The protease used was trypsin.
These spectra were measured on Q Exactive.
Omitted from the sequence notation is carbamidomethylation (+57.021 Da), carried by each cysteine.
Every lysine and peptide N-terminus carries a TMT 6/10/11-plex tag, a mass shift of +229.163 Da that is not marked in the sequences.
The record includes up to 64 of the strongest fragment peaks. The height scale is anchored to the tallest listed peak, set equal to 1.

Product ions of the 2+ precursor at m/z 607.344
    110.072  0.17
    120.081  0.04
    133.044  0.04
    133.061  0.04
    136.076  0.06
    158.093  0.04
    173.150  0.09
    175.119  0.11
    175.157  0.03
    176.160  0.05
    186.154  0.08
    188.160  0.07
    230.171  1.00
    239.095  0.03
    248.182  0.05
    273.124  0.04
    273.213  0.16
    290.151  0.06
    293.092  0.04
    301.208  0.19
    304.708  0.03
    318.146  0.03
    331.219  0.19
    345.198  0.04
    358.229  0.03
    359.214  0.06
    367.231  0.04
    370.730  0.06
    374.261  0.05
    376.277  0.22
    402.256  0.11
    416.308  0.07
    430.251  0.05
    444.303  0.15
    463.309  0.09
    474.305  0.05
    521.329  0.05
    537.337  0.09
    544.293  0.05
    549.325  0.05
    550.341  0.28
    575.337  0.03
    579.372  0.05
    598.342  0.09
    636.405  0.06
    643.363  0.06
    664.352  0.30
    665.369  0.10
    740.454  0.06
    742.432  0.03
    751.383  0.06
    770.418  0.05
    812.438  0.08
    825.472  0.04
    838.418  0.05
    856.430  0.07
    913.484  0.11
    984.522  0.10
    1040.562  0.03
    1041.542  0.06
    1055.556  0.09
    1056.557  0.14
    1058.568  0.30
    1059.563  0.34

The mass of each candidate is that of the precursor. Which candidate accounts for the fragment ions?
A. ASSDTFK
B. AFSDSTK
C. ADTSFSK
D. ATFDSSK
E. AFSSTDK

Candidate D. Count of matched b and y ions: 4 for A, 4 for B, 6 for C, 12 for D and 4 for E.

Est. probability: 99%
Ions assigned:
120.081 imm(F)
230.171 whole tag
273.213 a(1)
301.208 b(1)
374.261 a(2)
376.277 y(1)
402.256 b(2)
463.309 y(2)
521.329 a(3)
549.325 b(3)
550.341 y(3)
598.342 p-18^2
664.352 b(4)
665.369 y(4)
751.383 b(5)
812.438 y(5)
838.418 b(6)
913.484 y(6)